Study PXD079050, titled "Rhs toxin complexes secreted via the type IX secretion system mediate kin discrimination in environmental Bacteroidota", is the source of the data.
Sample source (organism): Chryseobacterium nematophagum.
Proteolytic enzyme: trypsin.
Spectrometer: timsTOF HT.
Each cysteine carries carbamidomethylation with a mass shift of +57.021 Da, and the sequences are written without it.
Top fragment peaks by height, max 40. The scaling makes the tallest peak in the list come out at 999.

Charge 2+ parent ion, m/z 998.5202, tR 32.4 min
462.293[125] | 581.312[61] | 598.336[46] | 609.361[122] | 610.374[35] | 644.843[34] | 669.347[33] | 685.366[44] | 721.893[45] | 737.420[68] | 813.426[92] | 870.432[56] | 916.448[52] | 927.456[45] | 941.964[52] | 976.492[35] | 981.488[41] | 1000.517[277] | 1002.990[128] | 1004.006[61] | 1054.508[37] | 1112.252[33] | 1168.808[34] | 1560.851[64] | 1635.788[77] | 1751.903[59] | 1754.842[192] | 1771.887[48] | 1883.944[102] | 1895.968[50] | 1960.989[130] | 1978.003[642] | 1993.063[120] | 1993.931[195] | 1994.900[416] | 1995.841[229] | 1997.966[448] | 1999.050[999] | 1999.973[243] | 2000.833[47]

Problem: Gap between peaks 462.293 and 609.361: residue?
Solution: Taking the difference yields 147.068, in agreement with phenylalanine (F), residue mass 147.068.

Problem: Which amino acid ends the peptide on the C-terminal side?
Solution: Lysine, written K.

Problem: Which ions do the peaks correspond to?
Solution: y4 = 462.29, b5-17 = 581.31, b5 = 598.34, y5 = 609.36, b6 = 685.37, y6 = 737.42, b7 = 813.43, b16-18(2+) = 916.45, b8 = 927.46, y16(2+) = 941.96, b9-17 = 981.49, b14 = 1635.79, y15 = 1754.84

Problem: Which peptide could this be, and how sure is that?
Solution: LKNNQSQNANFQFTTLK
Chance of being right: 99%

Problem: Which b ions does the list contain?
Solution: b5, b6, b7, b8 and b14.